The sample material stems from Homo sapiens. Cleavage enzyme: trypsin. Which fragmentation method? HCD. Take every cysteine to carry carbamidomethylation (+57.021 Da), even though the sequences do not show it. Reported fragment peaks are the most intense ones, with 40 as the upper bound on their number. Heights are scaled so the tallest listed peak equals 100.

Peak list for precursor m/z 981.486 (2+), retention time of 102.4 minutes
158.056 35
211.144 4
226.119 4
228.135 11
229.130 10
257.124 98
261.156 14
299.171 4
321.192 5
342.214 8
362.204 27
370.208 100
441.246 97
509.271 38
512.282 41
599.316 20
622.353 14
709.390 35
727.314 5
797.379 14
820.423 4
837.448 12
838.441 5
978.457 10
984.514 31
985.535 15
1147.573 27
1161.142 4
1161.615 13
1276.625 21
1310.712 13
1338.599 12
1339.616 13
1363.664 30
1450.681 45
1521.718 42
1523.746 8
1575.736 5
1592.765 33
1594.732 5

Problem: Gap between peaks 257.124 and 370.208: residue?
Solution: The residue matching the gap of 113.084 is leucine or isoleucine (L/I), residue mass 113.084.

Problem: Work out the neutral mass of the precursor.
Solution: 1960.957 Da. Working: subtract the proton mass 1.00728 from the m/z, then multiply by 2.

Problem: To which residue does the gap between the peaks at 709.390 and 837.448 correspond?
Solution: Difference 128.058, in line with glutamine (Q) (residue mass 128.059).

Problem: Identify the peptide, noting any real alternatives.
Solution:
* (carb)-NVLAASSEYFQSLFTNK (0.99)

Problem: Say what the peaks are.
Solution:
158.056,b1
229.130,a2
257.124,b2
261.156,y2
342.214,a3
362.204,y3
370.208,b3
441.246,b4
509.271,y4
512.282,b5
599.316,b6
622.353,y5
709.390,y6
797.379,b8-H2O
820.423,y7-NH3
837.448,y7
978.457,b9
984.514,y8
1147.573,y9
1276.625,y10
1363.664,y11
1450.681,y12
1521.718,y13
1575.736,y14-NH3
1592.765,y14

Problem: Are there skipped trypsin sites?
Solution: The peptide contains none.

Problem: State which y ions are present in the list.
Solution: y2, y3, y4, y5, y6, y7, y8, y9, y10, y11, y12, y13 and y14.